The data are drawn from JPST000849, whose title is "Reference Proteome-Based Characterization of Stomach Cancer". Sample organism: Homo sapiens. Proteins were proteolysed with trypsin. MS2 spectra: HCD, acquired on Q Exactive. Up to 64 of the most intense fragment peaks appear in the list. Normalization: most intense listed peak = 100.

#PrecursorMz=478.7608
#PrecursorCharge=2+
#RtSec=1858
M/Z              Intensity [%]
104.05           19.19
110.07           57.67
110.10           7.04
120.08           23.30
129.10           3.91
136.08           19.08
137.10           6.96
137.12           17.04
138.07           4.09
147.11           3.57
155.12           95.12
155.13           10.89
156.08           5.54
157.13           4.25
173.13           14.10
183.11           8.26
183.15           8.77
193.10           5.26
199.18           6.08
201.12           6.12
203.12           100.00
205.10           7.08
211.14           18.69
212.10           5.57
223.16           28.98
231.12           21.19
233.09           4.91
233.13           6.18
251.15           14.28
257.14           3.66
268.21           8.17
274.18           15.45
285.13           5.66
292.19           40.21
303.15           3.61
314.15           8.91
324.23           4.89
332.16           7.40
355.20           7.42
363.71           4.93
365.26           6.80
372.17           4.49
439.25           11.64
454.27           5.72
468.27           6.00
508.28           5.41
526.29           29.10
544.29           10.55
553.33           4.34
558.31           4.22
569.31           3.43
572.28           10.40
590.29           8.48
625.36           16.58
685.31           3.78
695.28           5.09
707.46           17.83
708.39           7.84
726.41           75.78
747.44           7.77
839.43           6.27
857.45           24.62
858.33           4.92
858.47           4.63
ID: VMTVSFHK[Label:13C(6)15N(2)] 99%
Modified residues: a heavy SILAC label on K8
Theoretical neutral mass: 955.5041 Da
Explained intensity: 61%
Explained peaks: 104.05 immonium M | 110.07 immonium H | 120.08 immonium F | 137.12 y1-H2O | 155.13 y1 | 173.13 internal TV-CO | 183.11 internal TV-H2O | 201.12 internal TV | 203.12 a2 | 205.10 internal MT-CO | 231.12 b2 | 233.09 internal MT | 257.14 internal FH-CO | 274.18 y2-H2O | 285.13 internal FH | 292.19 y2 | 314.15 b3-H2O | 332.16 b3 | 355.20 y6-NH3²⁺ | 363.71 y6²⁺ | 372.17 internal SFH | 439.25 y3 | 508.28 y4-H2O | 526.29 y4 | 625.36 y5 | 708.39 y6-H2O | 726.41 y6 | 839.43 y7-H2O | 857.45 y7